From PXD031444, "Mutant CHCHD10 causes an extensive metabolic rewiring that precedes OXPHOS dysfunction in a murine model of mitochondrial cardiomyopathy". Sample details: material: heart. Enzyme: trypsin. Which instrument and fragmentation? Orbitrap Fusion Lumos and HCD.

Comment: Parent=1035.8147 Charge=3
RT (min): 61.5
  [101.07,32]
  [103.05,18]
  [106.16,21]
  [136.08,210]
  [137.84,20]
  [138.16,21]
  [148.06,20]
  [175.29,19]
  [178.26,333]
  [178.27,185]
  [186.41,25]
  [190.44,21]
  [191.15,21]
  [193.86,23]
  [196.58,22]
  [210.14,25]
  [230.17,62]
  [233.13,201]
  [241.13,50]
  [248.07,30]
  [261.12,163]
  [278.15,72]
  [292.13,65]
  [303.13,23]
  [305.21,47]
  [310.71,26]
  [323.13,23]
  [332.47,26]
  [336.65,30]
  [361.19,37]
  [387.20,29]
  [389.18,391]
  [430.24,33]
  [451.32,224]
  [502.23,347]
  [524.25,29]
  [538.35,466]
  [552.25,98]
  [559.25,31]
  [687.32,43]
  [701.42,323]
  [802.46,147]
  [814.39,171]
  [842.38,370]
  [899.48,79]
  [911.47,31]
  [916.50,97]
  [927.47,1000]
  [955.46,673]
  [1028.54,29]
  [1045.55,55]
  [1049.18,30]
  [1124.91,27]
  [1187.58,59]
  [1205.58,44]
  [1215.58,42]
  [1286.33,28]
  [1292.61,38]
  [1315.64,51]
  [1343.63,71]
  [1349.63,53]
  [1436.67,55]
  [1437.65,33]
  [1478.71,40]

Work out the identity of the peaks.
y1+ +K(+304.21) 451.32, y2+ +S 538.35, y3+ +Y 701.42, y4+ +T 802.46, y5+ +N 916.50, y6+ +E 1045.55, y7+ +C(+57.02) 1205.58, y8+ +S 1292.61, y9+ +G 1349.63, y10+ +S 1436.67, b3+ +TRE 387.20, b4+ +D 502.23, b5+ +G 559.25, b7+ +PW 842.38, b8+ +I 955.46, b10+ +PY 1215.58, b11+ +Q 1343.63, y5-NH3+ 899.48, b2-NH3+ 241.13, a7+ 814.39, a8+ 927.47, a10+ 1187.58, a11+ 1315.64, internal-PY-CO 233.13, internal-SC(+57.02) 248.07, internal-PY 261.12, internal-YQ 292.13, internal-PYQ 389.18, internal-PYQY 552.25, imm. Q 101.07, imm. Y 136.08, tag ion 305.21

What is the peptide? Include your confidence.
TREDGPWIPYQYYSGSC(+57.02)ENTYSK(+304.21)
P(correct): 99%

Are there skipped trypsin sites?
Number missed: 1, directly after R2.